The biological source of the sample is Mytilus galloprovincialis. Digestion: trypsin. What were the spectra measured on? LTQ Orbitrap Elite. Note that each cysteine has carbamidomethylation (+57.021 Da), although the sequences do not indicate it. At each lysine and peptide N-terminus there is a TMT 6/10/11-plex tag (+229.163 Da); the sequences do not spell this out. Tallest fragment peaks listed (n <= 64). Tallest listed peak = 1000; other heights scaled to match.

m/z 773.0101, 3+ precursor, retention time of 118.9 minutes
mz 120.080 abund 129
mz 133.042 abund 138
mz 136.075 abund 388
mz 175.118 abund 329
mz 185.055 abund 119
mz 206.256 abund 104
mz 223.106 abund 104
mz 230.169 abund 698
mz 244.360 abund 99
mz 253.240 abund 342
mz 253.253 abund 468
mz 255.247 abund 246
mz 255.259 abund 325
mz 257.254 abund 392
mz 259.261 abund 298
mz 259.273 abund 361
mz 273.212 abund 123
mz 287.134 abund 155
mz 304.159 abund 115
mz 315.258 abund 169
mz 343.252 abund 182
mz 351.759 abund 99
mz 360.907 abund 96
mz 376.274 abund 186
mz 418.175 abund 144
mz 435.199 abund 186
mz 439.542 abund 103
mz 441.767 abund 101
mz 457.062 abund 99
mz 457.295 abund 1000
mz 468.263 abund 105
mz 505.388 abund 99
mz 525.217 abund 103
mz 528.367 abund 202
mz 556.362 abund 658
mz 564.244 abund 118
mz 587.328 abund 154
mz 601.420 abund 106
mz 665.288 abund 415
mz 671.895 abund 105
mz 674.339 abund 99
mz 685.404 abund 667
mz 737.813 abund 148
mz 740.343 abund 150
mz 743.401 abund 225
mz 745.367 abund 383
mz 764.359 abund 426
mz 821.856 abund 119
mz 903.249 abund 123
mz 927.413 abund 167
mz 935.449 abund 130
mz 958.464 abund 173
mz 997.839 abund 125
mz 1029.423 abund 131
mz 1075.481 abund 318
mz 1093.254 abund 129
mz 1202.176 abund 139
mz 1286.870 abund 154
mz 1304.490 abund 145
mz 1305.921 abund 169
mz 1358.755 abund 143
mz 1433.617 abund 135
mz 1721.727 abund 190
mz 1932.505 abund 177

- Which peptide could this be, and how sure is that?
  1. LNVECDDNNSYVTEMER [99%]

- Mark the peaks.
  m/z 133.042: imm C(cam)
m/z 136.075: imm Y
m/z 175.118: y1
m/z 230.169: tag ion
m/z 287.134: y2-17
m/z 304.159: y2
m/z 315.258: a1
m/z 343.252: b1
m/z 418.175: y3-17
m/z 435.199: y3
m/z 457.295: b2
m/z 528.367: a3
m/z 556.362: b3
m/z 564.244: y4
m/z 665.288: y5
m/z 685.404: b4
m/z 764.359: y6
m/z 927.413: y7
m/z 1075.481: b7

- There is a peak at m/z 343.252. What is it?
  The ion b1 gives the peak at m/z 343.252; it corresponds to the first residue (L), charge 1+.